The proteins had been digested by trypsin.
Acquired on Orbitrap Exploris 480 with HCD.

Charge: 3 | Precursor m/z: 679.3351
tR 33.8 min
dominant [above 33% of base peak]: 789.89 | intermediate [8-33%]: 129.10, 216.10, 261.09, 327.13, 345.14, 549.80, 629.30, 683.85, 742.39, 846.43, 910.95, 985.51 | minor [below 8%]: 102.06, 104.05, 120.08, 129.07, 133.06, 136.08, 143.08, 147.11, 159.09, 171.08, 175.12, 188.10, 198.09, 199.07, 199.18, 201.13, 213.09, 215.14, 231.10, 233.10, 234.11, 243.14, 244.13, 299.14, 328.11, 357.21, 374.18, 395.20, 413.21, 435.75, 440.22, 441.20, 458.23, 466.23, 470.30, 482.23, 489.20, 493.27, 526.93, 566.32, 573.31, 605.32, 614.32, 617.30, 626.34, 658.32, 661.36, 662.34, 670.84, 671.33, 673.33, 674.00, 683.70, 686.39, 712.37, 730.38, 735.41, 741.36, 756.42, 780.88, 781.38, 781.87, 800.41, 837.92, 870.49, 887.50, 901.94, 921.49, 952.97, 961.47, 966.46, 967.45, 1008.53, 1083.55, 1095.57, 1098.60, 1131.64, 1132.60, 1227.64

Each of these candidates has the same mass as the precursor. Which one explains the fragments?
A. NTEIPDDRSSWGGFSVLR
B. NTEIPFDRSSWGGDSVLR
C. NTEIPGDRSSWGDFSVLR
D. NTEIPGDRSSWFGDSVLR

A, i.e. NTEIPDDRSSWGGFSVLR. Ion types: b and y; matched: 15 for A, 9 for B, 9 for C and 9 for D.

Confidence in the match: very strong, 99%
Labelled peaks: imm(E) (102.06), imm(F) (120.08), imm(W) (159.09), y1 (175.12), a2 (188.10), b2-H2O (198.09), b2-NH3 (199.07), int PD (213.09), b2 (216.10), int TE (231.10), b3-H2O (327.13), b3-NH3 (328.11), b3 (345.14), b4-H2O (440.22), b4-NH3 (441.20), b4 (458.23), y11++ (626.34), y6-NH3 (661.36), precursor-H2O+++ (673.33), y12++ (683.85), y7 (735.41), y13++ (741.36), y14-H2O++ (780.88), y14-NH3++ (781.38), y14++ (789.89), y15-NH3++ (837.92), y15++ (846.43), y16-H2O++ (901.94), y16++ (910.95), y8 (921.49), y17++ (961.47), y9 (1008.53), y10 (1095.57)